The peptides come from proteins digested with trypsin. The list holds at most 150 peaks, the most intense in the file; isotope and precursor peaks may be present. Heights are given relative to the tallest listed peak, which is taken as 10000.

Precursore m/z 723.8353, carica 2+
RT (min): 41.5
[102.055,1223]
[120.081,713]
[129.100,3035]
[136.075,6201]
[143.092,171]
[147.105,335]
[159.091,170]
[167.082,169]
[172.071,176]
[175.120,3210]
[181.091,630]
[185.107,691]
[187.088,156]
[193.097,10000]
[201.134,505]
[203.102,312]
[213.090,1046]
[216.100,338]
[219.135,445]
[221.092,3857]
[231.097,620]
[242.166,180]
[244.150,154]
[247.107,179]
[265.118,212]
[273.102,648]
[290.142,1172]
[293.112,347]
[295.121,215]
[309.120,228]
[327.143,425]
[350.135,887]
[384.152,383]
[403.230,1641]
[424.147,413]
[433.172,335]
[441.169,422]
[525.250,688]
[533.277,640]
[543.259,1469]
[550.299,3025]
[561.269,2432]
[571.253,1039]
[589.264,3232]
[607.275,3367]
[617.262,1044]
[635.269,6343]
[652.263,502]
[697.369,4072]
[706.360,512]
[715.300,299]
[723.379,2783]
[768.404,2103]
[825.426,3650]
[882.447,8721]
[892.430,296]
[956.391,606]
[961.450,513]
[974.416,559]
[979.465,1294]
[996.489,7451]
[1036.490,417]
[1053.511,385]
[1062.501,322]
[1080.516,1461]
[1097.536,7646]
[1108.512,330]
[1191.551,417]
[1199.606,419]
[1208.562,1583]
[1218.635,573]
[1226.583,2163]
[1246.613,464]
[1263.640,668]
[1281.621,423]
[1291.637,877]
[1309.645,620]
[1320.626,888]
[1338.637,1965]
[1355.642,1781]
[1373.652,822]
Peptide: GYETNGGAFFLDR
Posterior probability: 99%
Competing matches: none in contention
Modifications: none
Calculated mass: 1445.6575 Da
Precursor error: -1.0 ppm
Bond coverage: 11 of 12
Observed mass: 1445.656 Da
Peptide ends: one end was not made by the enzyme
Assigned peaks: {"175.12": "y1", "290.14": "y2", "403.23": "y3", "550.30": "y4", "697.37": "y5", "768.40": "y6", "825.43": "y7", "882.45": "y8", "996.49": "y9", "1097.54": "y10", "1226.58": "y11", "221.09": "b2", "350.14": "b3", "533.28": "y4-NH3", "979.47": "y9-NH3", "1080.52": "y10-NH3", "1208.56": "y11-H2O", "433.17": "b4-H2O", "193.10": "a2", "172.07": "internal-NG", "203.10": "internal-ET-CO", "216.10": "internal-TN", "231.10": "internal-ET", "265.12": "internal-YE-CO", "293.11": "internal-YE", "102.06": "E immonium", "120.08": "F immonium", "136.08": "Y immonium"}